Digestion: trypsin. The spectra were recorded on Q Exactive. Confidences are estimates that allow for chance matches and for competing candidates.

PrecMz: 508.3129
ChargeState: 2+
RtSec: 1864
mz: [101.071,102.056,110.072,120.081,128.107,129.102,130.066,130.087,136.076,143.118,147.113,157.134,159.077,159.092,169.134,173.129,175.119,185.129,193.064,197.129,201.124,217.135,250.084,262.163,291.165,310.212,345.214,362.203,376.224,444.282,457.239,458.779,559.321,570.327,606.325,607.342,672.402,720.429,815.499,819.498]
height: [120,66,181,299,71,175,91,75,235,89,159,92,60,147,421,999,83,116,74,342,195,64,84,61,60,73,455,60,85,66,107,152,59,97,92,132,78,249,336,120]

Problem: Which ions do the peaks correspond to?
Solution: 147.113 (y_1); 345.214 (y_3); 444.282 (y_4); 607.342 (y_5); 720.429 (y_6); 819.498 (y_7); 458.779 (y_8²⁺); 197.129 (b_2); 129.102 (y_1-H2O); 130.087 (y_1-NH3); 169.134 (a_2); 310.212 (int(PVI)); 376.224 (int(VIY)); 136.076 (Y immonium)

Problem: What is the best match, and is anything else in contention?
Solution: VPVIYVPTK, near certain, 99%

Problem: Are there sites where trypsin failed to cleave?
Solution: No, none.

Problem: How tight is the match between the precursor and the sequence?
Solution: The error is -0.1 ppm, given a calculated m/z of 508.3130.